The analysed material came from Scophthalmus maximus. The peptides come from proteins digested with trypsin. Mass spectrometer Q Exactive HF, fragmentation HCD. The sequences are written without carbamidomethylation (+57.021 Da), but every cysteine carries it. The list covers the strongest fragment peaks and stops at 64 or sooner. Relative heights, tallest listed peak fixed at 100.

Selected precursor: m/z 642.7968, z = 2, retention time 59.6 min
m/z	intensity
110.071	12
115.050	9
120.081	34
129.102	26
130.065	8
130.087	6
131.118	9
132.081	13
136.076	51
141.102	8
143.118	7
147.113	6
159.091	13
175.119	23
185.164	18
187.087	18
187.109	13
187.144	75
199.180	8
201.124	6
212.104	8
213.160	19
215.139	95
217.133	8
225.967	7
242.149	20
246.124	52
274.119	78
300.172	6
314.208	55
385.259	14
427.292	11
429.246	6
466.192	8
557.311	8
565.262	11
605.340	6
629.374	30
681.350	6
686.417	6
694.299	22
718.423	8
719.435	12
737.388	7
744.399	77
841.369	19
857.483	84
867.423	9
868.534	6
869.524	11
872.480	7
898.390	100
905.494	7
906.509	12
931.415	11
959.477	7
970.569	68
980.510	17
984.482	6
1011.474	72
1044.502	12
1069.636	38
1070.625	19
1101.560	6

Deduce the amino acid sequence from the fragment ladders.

Neutral precursor mass: 1283.579 Da, from m/z 642.7968 at charge 2+.

From a start of water plus a proton (19.018), the y ions read from the C-terminal end:
y1 175.119: +156.101 = R
y3 466.192: +291.073 = a gap consistent with C(+57.02) + M
y4 565.262: +99.070 = V
y5 694.299: +129.037 = E
y6 841.369: +147.070 = F
y7 898.390: +57.021 = G
y8 1011.474: +113.084 = L/I
The last y ion falls 273.11 short of MH+, which corresponds to a gap consistent with C(+57.02) + L/I, or S + W

So far the sequence reads [gap 273.11]LGFEV[gap 291.073]R, with masses in place of the unread parts. L is written for L/I.

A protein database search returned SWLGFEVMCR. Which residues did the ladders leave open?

The gap of 273.11 is SW, calculated 273.111.
The gap of 291.073 is MC(cam), calculated 291.071.
Calculated mass 1283.579 Da; observed 1283.579 Da.

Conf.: near certain, 99%
Fragment ions:
- 120.081: immonium F
- 159.091: immonium W
- 175.119: y1+
- 246.124: a2+
- 274.119: b2+
- 466.192: y3+
- 565.262: y4+
- 694.299: y5+
- 841.369: y6+
- 898.390: y7+
- 1011.474: y8+